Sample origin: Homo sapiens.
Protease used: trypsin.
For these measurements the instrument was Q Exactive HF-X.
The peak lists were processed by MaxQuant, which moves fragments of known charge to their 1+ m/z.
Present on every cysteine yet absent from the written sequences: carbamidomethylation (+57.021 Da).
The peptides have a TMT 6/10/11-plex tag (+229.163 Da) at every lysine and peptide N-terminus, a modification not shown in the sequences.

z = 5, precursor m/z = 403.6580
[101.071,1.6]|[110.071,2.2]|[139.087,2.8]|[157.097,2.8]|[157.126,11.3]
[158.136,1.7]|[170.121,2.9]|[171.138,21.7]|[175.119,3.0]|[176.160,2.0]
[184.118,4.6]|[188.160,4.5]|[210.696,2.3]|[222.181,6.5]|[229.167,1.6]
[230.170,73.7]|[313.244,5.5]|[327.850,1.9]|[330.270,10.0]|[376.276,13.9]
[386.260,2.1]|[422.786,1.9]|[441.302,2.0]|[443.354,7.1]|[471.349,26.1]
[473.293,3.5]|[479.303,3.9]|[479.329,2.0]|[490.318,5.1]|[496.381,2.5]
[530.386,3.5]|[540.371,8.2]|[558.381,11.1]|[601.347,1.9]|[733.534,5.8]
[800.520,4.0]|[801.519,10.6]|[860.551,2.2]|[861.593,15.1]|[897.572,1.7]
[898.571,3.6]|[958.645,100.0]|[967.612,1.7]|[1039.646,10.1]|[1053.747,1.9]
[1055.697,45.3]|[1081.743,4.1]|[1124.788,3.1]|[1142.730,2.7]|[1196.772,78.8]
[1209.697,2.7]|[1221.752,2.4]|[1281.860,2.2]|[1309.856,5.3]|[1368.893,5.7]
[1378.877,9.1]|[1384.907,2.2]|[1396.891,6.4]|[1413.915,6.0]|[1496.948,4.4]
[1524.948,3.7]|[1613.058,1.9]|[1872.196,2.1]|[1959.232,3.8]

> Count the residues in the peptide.
9 residues.

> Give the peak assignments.
101.071 imm Q | 110.071 imm H | 184.118 b1²⁺ | 230.170 intact tag | 376.276 y1 | 473.293 y2-NH3 | 490.318 y2 | 601.347 y3-NH3 | 1053.747 a3 | 1081.743 b3 | 1196.772 b4 | 1281.860 a5 | 1309.856 b5 | 1368.893 a6 | 1378.877 b6-H2O | 1396.891 b6 | 1496.948 a7 | 1524.948 b7

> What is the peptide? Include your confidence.
HKKDISQNK, probability 0.99

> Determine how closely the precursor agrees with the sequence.
The calculated m/z comes out at 403.6574, for an error of +1.5 ppm.

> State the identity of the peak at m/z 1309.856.
m/z 1309.856 is due to b5, that is, the first 5 residues (HKKDI), charge 1+.

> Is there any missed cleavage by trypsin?
2, namely after K2 and K3.